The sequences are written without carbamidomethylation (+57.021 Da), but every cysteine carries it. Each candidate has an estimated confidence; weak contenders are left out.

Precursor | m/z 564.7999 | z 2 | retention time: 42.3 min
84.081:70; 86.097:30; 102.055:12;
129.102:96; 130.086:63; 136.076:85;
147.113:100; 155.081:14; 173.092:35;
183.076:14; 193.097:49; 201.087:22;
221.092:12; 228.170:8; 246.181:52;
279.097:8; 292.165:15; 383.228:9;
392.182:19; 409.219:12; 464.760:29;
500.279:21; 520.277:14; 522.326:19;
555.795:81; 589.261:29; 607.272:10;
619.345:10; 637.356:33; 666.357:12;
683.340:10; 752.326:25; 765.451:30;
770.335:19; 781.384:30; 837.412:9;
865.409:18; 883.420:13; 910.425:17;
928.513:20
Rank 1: EAYKDYIVK (firm)
Modifications: none
Calculated monoisotopic mass: 1127.5863 Da
Error: -0.9 ppm
Bonds covered: 8 of 8
From protein: Endopeptidase PepO (pepO, D8DYM9)
Observed mass: 1127.585 Da
Order not shown by the fragments: none
What each peak is: y1 at 147.113, y2 at 246.181, y4 at 522.326, y5 at 637.356, y6 at 765.451, y6++ at 383.228, y7 at 928.513, y7++ at 464.760, y8++ at 500.279, b2 at 201.087, b5 at 607.272, b6 at 770.335, b7 at 883.420, y1-H2O at 129.102, y1-NH3 at 130.086, y2-H2O at 228.170, y5-H2O at 619.345, b2-H2O at 183.076, b5-H2O at 589.261, b6-H2O at 752.326, b7-H2O at 865.409, a1 at 102.055, a2 at 173.092, precursor-H2O++ at 555.795, int DY at 279.097, int YK at 292.165, int DYI at 392.182, int KDYI at 520.277, imm(K-NH3) at 84.081, imm(L/I) at 86.097, imm(Y) at 136.076

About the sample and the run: The biological source of the sample is Segatella baroniae B14. Recorded for this sample: strain: B14; material: cells; medium: M2-B. The peptides come from proteins digested with trypsin. Fragment spectra were generated by HCD and measured on Q Exactive HF.